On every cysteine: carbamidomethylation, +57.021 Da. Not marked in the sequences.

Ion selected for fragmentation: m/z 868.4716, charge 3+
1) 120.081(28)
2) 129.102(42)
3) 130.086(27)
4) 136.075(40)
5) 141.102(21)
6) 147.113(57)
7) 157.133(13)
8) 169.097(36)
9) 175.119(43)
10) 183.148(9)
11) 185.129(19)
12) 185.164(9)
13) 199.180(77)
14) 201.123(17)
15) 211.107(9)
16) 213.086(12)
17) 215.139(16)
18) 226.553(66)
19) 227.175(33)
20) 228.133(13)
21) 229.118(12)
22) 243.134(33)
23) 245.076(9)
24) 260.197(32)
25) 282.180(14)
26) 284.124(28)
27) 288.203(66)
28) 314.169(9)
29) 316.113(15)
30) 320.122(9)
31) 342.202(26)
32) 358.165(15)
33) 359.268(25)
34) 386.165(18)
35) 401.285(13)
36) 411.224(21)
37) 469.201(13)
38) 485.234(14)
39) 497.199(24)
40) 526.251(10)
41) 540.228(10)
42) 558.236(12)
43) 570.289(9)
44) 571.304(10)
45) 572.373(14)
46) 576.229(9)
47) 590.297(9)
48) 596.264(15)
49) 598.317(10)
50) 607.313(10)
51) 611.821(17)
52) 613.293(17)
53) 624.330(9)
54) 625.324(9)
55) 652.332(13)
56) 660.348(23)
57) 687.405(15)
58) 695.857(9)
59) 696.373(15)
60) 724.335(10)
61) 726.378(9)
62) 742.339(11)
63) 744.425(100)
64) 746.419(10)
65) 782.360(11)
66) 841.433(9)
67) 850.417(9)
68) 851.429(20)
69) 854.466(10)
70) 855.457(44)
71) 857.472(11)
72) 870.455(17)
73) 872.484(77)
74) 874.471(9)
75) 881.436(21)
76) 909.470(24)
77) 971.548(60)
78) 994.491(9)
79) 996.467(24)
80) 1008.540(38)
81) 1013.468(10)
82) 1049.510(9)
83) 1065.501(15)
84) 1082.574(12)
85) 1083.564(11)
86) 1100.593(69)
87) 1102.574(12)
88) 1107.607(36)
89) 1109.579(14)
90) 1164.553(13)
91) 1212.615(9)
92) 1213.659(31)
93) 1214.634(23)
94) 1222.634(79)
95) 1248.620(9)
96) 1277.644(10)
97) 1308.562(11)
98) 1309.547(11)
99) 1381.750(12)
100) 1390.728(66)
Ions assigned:
- 147.113: y1
- 260.197: y2
- 359.268: y3
- 572.373: y5
- 687.405: y6
- 744.425: y7
- 872.484: y8
- 971.548: y9
- 1100.593: y10
- 227.175: b2
- 342.202: b3
- 652.332: b5
- 909.470: b7
- 1008.540: b8
- 1107.607: b9
- 1222.634: b10
- 611.821: b10^2+
- 660.348: b11^2+
- 1390.728: b12
- 129.102: y1-H2O
- 130.086: y1-NH3
- 854.466: y8-H2O
- 855.457: y8-NH3
- 1082.574: y10-H2O
- 1083.564: y10-NH3
- 199.180: a2
- 141.102: int. PA-CO
- 157.133: int. AI-CO
- 169.097: int. PA
- 185.129: int. AI
- 201.123: int. ID-CO
- 213.086: int. DP
- 215.139: int. IE-CO
- 228.133: int. VQ
- 229.118: int. ID
- 243.134: int. IE
- 282.180: int. PAI
- 284.124: int. DPA
- 314.169: int. VVD
- 386.165: int. GDNV
- 411.224: int. VVDP
- 120.081: imm. F
- 136.075: imm. Y
Peptide call: LIDFYKQ[+0.9840]VVDPAIEVQGDNVVIK
Estimated probability: 98%
Other possibilities: none
Modified residues: deamidation on Q7; Chemical formula: C120H191N27O37; Precursor mass error: +1.4 ppm; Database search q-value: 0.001; Source protein: ABC-type dipeptide transport system, periplasmic component (Ferpe_0761, H9UBI5); Residues the ladder does not order: F4-Y5, K6-Q7, N19-V20

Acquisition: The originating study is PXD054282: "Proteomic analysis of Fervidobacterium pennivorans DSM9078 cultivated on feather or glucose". Sample from Fervidobacterium pennivorans DSM 9078. Sample details: strain: DSM 9078; genome: CP003260. Digestion: trypsin. Run on Orbitrap Exploris 480.